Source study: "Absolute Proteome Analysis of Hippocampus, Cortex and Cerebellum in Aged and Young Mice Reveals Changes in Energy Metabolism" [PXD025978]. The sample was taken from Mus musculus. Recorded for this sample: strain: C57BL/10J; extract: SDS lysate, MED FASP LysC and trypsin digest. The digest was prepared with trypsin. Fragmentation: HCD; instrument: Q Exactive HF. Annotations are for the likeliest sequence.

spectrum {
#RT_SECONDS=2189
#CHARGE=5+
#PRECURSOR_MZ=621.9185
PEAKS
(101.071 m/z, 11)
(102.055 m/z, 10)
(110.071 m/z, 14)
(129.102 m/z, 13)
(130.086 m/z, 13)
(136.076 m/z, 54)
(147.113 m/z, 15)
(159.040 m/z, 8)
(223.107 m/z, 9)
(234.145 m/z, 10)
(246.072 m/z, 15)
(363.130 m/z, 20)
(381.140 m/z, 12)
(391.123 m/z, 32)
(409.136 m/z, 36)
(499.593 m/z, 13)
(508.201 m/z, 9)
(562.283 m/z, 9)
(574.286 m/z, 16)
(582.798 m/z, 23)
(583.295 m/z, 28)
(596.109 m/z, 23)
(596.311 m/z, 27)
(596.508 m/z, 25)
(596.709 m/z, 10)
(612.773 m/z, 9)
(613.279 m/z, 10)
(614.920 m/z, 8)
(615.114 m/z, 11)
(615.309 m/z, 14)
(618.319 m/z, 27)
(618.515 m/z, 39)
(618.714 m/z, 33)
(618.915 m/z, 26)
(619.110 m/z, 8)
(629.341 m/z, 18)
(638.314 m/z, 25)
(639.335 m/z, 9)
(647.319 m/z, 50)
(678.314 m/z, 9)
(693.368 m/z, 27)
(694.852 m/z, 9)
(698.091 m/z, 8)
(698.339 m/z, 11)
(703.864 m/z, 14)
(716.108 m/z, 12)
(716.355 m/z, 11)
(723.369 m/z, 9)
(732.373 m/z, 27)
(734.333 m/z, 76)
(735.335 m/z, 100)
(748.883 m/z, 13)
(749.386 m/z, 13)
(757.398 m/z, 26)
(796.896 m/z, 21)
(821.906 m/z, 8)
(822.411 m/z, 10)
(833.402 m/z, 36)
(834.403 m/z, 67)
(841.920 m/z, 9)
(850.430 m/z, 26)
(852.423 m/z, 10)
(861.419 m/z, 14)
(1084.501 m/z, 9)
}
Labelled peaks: 147.113 is y1, 629.341 is y12^2+, 693.368 is y13^2+, 757.398 is y14^2+, 821.906 is y15^2+, 850.430 is y16^2+, 852.423 is y24^3+, 596.109 is y28^5+, 583.295 is b11^2+, 647.319 is b12^2+, 703.864 is b13^2+, 732.373 is b14^2+, 796.896 is b15^2+, 574.286 is b16^3+, 129.102 is y1-H2O, 130.086 is y1-NH3, 748.883 is y14-NH3^2+, 841.920 is y16-NH3^2+, 638.314 is b12-H2O^2+, 694.852 is b13-H2O^2+, 723.369 is b14-H2O^2+, 102.055 is a1, 618.319 is parent-H2O^5+, 618.515 is parent-NH3^5+, 101.071 is immonium Q, 110.071 is immonium H, 596.311 is y28^5+ isotope, 596.508 is y28^5+ 2nd isotope, 596.709 is y28^5+ 3rd isotope, 618.714 is parent-NH3^5+ isotope, 618.915 is parent-NH3^5+ 2nd isotope, 619.110 is parent-NH3^5+ 3rd isotope, 749.386 is y14-NH3^2+ isotope, 822.411 is y15^2+ isotope
Interpretation: EPPRAANRASDQLGEQQGRPFSSTHAAVK
Certainty: high, 90%
PTMs: none | Chemical formula: C130H209N45O44 | Theoretical neutral mass: 3104.5500 Da | Share of listed intensity explained: 50% | Bond coverage: 10 of 28 | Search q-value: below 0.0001 | Protein's organism: Mus musculus | Measured neutral mass: 3104.556 Da